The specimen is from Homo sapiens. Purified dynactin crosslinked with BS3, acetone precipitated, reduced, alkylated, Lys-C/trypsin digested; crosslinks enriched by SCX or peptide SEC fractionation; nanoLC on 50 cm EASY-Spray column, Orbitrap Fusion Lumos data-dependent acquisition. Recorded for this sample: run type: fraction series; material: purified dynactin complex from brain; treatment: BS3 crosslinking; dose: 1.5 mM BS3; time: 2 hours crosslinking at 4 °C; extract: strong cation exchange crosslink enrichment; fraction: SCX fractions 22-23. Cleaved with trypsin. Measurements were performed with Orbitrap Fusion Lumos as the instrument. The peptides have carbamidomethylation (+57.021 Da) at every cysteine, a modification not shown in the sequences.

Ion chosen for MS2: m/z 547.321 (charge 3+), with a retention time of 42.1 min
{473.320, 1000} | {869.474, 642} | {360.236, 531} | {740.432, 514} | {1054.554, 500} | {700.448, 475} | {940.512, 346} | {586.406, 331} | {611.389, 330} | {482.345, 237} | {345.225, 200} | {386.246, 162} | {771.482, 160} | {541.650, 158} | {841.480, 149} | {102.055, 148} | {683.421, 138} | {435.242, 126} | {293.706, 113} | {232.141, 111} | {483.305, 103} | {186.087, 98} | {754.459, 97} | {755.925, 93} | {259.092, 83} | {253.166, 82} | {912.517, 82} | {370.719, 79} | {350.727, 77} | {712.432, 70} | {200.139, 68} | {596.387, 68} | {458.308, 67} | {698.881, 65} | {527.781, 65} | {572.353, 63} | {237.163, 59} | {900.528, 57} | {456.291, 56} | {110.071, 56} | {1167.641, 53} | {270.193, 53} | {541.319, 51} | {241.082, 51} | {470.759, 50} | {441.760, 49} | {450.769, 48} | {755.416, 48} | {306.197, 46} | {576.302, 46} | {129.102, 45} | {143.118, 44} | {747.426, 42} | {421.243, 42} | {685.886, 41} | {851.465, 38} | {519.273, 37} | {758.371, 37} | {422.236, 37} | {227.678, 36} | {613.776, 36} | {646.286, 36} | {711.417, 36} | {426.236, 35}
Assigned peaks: 473.320 is y4, 869.474 is b7, 360.236 is y3, 740.432 is b6, 1054.554 is b9, 700.448 is y6, 940.512 is b8, 586.406 is y5, 611.389 is b5, 482.345 is b4, 386.246 is y7(2+), 771.482 is y7, 541.650 is precursor-17(3+), 841.480 is a7, 102.055 is imm. E, 683.421 is y6-17, 435.242 is b7(2+), 293.706 is y5(2+), 186.087 is AN internal, 754.459 is y7-17, 259.092 is EE internal, 253.166 is b2-17, 912.517 is a8, 370.719 is b6(2+), 350.727 is y6(2+), 712.432 is a6, 527.781 is b9(2+), 237.163 is y4(2+), 900.528 is y8, 456.291 is y4-17, 1167.641 is b10, 270.193 is b2, 541.319 is precursor-18(3+), 241.082 is EE-18 internal, 470.759 is b8(2+), 441.760 is y8-18(2+), 450.769 is y8(2+), 306.197 is b5(2+), 129.102 is y1-18, 747.426 is b13(2+), 685.886 is y12(2+), 851.465 is b7-18, 519.273 is b9-17(2+), 426.236 is b7-18(2+)
Plausible peptides:
  LRLVEEEANILGRK (confidence 0.99)
Chemical formula: C71H126N22O22; Cleavages seen: 10 of 13; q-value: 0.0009; Residues whose order the peaks leave open: L1-R2, L3-V4, G12-R13